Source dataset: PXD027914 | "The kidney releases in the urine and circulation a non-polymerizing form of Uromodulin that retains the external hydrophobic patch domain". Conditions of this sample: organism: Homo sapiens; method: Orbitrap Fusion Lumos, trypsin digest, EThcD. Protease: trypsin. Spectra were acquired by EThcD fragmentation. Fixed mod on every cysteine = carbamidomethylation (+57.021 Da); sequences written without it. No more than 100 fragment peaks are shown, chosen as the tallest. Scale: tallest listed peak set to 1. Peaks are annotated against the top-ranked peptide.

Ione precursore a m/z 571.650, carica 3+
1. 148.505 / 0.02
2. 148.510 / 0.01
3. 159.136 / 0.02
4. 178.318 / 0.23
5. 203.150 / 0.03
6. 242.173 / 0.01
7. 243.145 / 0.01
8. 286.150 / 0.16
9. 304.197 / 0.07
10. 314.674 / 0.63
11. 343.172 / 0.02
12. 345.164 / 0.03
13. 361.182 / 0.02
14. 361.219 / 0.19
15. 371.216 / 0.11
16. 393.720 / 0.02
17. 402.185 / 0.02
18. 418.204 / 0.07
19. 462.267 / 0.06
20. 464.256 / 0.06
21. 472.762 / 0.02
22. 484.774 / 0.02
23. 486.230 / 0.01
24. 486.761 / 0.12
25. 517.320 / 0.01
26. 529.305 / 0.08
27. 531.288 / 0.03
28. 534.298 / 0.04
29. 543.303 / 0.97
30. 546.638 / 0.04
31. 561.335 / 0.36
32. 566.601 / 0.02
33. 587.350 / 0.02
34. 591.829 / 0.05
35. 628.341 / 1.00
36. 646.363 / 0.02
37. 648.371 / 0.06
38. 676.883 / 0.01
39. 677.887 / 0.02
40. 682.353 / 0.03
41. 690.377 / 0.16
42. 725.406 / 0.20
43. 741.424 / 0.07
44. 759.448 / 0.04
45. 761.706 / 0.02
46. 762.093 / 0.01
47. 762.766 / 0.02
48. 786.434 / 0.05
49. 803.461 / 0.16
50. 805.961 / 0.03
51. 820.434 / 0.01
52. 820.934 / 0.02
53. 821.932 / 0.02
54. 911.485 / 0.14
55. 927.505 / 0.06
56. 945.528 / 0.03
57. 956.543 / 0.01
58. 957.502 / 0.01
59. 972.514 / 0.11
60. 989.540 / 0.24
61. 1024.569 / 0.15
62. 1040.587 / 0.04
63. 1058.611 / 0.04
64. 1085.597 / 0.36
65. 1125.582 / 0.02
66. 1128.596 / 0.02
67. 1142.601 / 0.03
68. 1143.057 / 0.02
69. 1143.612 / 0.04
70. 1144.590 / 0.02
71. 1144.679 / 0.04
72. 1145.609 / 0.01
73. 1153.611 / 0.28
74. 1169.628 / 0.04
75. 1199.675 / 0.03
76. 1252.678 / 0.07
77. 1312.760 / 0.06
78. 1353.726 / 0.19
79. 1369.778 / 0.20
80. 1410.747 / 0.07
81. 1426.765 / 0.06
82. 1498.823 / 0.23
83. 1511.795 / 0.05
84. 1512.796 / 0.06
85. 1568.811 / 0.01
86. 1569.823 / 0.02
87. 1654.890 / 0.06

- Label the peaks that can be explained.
  y3 +ERG = 361.182, y4 +G = 418.204, y5 +I = 531.288, y6 +P = 628.341, y6^2+ = 314.674, y7 +L = 741.424, y7^2+ = 371.216, y8 +W = 927.505, y8^2+ = 464.256, y9 +I = 1040.587, y10 +E = 1169.628, y13 +GTV = 1426.765, z3 +ERG = 345.164, z4 +G = 402.185, z7 +LPI = 725.406, z8 +W = 911.485, z9 +I = 1024.569, z10 +E = 1153.611, z11 +V = 1252.678, z12 +T = 1353.726, z13 +G = 1410.747, z14 +T = 1511.795, z15 +G = 1568.811, b8 = 786.434, b8^2+ = 393.720, b9 +W = 972.514, b9^2+ = 486.761, b10 +L = 1085.597, b10^2+ = 543.303, b11^2+ +P = 591.829, b12^2+ +I = 648.371, b13^2+ +G = 676.883, c2 +KG = 203.150, c3 +T = 304.197, c4 +G = 361.219, c5 +T = 462.267, c6 +V = 561.335, c7 +E = 690.377, c8 +I = 803.461, c9 +W = 989.540, c11 +LP = 1199.675, c12 +I = 1312.760, c13 +G = 1369.778, c14 +E = 1498.823, y3-H2O = 343.172, z14+H = 1512.796, z15+H = 1569.823, b10-H2O^2+ = 534.298, internal ER = 286.150

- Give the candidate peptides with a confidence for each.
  {"KGTGTVEIWLPIGERG": "99%"}

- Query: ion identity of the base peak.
  The peak at m/z 628.341 is y6: the last 6 residues (PIGERG), charge 1+.